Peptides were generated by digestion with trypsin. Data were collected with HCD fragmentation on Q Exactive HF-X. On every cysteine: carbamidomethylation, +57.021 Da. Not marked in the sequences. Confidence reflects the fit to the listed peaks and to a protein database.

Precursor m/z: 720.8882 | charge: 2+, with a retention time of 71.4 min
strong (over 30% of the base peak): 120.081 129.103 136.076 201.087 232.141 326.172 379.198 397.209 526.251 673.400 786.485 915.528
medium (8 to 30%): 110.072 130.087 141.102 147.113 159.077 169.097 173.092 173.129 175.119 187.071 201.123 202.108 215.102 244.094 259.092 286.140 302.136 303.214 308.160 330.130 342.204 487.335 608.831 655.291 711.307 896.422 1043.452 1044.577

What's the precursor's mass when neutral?
The value is 1439.762 Da, the product of (m/z − 1.00728) and 2.

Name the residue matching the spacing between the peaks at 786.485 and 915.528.
Subtraction gives 129.043, which matches the residue mass of glutamate (E) (129.043).

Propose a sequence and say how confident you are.
[Gln->pyro-Glu]-QLTAEEIGEALRK
Chance of being right: 0.99

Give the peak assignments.
- 129.103: y1-18
- 130.087: y1-17
- 147.113: y1
- 159.077: int(GE-28)
- 173.092: int(TA)
- 187.071: int(GE)
- 201.087: int(AE)
- 259.092: int(EE)
- 302.136: int(TAE)
- 303.214: y2
- 308.160: b3-18
- 326.172: b3
- 330.130: int(AEE)
- 379.198: b4-18
- 397.209: b4
- 487.335: y4
- 526.251: b5
- 608.831: y11^2
- 655.291: b6
- 673.400: y6
- 786.485: y7
- 915.528: y8
- 1044.577: y9